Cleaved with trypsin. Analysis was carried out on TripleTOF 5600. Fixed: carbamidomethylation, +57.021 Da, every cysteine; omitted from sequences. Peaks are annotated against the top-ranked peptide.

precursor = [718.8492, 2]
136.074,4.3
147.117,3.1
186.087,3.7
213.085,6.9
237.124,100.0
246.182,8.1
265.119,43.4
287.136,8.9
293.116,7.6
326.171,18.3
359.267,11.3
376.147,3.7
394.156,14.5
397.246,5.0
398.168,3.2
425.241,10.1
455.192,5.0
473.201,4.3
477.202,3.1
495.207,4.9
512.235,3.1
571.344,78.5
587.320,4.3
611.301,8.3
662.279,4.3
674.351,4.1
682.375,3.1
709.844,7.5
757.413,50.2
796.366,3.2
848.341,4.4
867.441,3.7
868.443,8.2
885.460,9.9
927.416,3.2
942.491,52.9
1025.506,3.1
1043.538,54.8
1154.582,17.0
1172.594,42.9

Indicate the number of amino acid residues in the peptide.
Residues: 13.

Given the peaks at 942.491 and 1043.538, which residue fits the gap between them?
The spacing comes out at 101.047. That corresponds to threonine (T), residue mass 101.048.

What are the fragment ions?
ion	m/z
y2	246.182
y3	359.267
y5	571.344
y7	757.413
y8	885.460
y9	942.491
y10	1043.538
y11	1172.594
b2	265.119
b3	394.156
b4	495.207
y6-H2O	682.375
y8-H2O	867.441
y8-NH3	868.443
y10-H2O	1025.506
y11-H2O	1154.582
b3-H2O	376.147
b4-H2O	477.202
b6-H2O	662.279
b8-H2O	848.341
a2	237.124
prec-H2O(2+)	709.844
internal GQ	186.087
internal PD	213.085
internal TGQ	287.136
internal YE	293.116
internal PDL	326.171
internal PDLV	425.241
imm. Y	136.074

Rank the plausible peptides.
TYETGQGEPDLVK (prob. 0.99)

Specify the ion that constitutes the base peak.
m/z 237.124 is assigned as a2, that is, the first 2 residues (TY), charge 1+, minus CO.